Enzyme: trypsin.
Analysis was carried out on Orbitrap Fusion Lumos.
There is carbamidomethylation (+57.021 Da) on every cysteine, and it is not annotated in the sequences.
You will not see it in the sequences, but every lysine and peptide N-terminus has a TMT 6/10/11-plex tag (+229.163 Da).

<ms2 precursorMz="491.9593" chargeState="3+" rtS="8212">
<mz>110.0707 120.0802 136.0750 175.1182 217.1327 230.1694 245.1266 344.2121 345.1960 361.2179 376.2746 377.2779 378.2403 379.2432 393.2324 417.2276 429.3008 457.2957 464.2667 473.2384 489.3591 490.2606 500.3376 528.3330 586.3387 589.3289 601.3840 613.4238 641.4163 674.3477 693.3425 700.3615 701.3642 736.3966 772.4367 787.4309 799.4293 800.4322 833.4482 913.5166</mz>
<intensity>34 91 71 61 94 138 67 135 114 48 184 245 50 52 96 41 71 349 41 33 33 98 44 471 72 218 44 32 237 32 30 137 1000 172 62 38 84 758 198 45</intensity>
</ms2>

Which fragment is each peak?
y1 (175.1182), y3 (361.2179), y4 (490.2606), y5 (589.3289), y6 (736.3966), y7 (833.4482), y7(2+) (417.2276), b1 (344.2121), b2 (457.2957), b3 (528.3330), b4 (641.4163), y2-NH3 (245.1266), y4-NH3 (473.2384), a2 (429.3008), a3 (500.3376), a4 (613.4238), imm F (120.0802), cleaved tag (230.1694)

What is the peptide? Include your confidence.
NLALPFVEVSR - 99%

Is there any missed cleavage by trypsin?
None were missed.